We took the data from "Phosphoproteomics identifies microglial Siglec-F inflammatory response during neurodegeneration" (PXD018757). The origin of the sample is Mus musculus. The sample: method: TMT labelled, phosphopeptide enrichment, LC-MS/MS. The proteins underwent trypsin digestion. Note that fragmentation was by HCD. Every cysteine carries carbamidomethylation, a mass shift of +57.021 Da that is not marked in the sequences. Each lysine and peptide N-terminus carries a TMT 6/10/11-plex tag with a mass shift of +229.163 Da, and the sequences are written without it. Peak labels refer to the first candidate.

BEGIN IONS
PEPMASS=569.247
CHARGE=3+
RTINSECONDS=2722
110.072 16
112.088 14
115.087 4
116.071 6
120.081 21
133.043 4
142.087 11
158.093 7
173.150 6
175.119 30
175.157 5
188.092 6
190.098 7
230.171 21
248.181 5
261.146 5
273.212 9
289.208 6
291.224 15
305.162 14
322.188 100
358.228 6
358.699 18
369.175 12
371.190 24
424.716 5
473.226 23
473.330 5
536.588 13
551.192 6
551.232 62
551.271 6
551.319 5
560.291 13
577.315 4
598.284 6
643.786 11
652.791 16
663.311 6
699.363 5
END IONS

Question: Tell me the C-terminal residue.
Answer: Arginine (R)

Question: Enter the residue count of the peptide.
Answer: It contains 11 residues.

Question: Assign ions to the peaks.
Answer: 175.119 (y1 +R), 322.188 (y2 +F), 663.311 (y5 +PED), 358.228 (b1 +Q), 560.291 (b3 +SD), 358.699 (b4++ +R), 158.093 (y1-NH3), 305.162 (y2-NH3), 699.363 (b4-NH3), 473.226 (b6-H3PO4++), 643.786 (b9-H3PO4++), 536.588 (p-H3PO4+++), 112.088 (imm R-NH3), 120.081 (imm F), 133.043 (imm C(cam)), 230.171 (cleaved tag)

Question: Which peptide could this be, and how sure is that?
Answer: QSDRCS(+79.97)PEDFR, very high

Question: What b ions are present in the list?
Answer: b1, b3 and b4.

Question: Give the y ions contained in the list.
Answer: y1, y2 and y5.

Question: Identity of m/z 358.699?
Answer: The peak at m/z 358.699 belongs to b4++, i.e. the first 4 residues (QSDR), charge 2+.